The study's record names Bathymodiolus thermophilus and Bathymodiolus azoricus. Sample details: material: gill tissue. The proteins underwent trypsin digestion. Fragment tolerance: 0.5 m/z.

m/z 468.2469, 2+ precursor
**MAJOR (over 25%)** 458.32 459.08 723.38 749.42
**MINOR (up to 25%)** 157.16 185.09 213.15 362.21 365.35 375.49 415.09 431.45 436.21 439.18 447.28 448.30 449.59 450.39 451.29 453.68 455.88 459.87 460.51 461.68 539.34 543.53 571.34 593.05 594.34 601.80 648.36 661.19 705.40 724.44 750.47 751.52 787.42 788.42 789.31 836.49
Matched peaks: y3 +SMK = 365.35 | y5 +QT = 594.34 | y6 +E = 723.38 | y6++ = 362.21 | y7 +I = 836.49 | b2 +VI = 213.15 | b5 +EQT = 571.34 | b7 +SM = 789.31 | y4-H2O = 448.30 | y6-H2O = 705.40 | a2 = 185.09 | prec-H2O++ = 459.08 | y6 isotope = 724.44
Shortlist:
  VIEQTSMK	0.98
Chemical formula: C39H70N10O14S
Cleavages seen: 5 of 7
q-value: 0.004
Order taken from the database: Q4-T5, S6-M7